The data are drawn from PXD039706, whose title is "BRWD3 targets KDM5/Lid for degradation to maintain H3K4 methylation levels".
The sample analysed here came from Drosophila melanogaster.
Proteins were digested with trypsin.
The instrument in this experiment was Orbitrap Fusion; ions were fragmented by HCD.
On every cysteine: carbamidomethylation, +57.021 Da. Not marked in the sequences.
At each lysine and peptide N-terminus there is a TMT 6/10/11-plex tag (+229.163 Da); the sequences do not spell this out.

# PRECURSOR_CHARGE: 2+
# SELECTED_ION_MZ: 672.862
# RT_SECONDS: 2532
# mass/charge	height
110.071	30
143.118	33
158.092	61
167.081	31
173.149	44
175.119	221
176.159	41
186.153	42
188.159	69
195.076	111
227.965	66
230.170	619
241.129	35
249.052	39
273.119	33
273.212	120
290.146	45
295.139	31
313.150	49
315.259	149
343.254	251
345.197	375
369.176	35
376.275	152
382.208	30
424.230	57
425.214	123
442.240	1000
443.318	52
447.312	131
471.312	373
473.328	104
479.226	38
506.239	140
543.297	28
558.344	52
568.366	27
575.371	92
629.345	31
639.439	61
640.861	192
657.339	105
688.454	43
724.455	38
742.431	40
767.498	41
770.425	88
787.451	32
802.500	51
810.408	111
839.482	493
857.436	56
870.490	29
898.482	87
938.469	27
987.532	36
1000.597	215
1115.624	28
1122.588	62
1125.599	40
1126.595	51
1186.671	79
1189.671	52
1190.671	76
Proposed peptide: LQPVGDPSM(ox)R
Confidence: 98%
Monoisotopic mass: 1343.7070 Da; Explained intensity: 54%; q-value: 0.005; Species: Drosophila melanogaster
Explained peaks:
* 158.092 = y1-NH3
* 175.119 = y1
* 230.170 = whole tag
* 315.259 = a1
* 343.254 = b1
* 369.176 = int. PVGD
* 382.208 = int. QPVG
* 442.240 = y4-CH4SO
* 443.318 = a2
* 471.312 = b2
* 506.239 = y4
* 568.366 = b3
* 640.861 = parent-CH4SO²⁺
* 724.455 = b5
* 810.408 = y8-CH4SO
* 839.482 = b6
* 938.469 = y9-CH4SO